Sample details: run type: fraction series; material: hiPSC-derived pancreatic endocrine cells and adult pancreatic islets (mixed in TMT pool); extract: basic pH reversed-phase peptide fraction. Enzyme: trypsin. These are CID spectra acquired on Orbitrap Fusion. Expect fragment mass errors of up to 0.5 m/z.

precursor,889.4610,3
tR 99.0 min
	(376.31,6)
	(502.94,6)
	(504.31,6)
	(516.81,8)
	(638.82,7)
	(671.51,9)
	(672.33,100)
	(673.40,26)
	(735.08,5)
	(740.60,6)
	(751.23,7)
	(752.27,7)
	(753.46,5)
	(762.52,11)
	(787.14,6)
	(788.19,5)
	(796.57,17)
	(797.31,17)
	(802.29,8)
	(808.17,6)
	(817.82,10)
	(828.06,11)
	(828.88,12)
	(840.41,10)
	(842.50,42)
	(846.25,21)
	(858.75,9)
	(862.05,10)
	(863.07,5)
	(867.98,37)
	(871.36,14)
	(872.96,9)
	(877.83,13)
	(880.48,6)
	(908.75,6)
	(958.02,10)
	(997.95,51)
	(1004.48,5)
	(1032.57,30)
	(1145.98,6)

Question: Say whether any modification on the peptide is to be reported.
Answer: Yes, report a TMT 6/10/11-plex tag on the N-terminus, a TMT 6/10/11-plex tag on K2, carbamidomethylation on C3, carbamidomethylation on C9, carbamidomethylation on C10 and a TMT 6/10/11-plex tag on K17.

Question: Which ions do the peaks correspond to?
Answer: {"376.31": "y1", "504.31": "y2", "516.81": "b5++", "638.82": "b7++", "672.33": "y4", "673.40": "y4 13C", "762.52": "b9++", "817.82": "y12++", "842.50": "b10++", "997.95": "b13++", "1032.57": "b5"}

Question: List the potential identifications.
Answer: {"(+229.16)-EK(+229.16)C(+57.02)GVPFSC(+57.02)C(+57.02)VPDPAQK(+229.16)": "confident"}

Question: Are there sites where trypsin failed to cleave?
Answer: 1, on the C-terminal side of K2.

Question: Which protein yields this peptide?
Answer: Tetraspanin-14 (TSPAN14, Q8NG11), residues 178 to 194.